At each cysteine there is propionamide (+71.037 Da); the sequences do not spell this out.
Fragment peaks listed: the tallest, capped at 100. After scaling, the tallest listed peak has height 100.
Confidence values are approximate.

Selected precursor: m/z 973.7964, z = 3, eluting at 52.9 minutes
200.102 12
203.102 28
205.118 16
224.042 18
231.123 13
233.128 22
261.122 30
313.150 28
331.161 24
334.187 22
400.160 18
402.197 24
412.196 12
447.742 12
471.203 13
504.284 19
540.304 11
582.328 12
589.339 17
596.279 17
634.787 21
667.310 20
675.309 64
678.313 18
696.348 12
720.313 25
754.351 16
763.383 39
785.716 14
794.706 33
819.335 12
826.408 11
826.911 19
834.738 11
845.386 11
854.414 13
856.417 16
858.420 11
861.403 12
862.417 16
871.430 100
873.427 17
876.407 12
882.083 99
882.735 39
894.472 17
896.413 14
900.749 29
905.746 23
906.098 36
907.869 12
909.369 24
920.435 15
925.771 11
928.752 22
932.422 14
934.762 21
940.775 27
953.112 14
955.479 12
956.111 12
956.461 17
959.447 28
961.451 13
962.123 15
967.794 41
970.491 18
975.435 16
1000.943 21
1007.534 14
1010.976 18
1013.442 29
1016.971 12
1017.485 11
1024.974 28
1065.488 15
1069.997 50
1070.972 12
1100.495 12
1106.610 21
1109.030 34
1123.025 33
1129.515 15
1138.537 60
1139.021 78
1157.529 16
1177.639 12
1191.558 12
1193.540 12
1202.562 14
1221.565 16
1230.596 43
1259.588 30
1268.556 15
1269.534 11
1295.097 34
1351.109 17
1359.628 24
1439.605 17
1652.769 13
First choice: no reliable match

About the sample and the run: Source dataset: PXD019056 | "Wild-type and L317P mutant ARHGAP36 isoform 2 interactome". The sample is from Mus musculus. Sample conditions: strain: NIH-3T3; material: fibroblast cells; treatment: retroviral transduction of ARHGAP36-LAP; time: 24 hours after transduction; medium: DMEM with 10% calf serum; extract: LAP tandem affinity purification (anti-GFP and S-protein beads), on-bead digest. The proteins underwent trypsin digestion.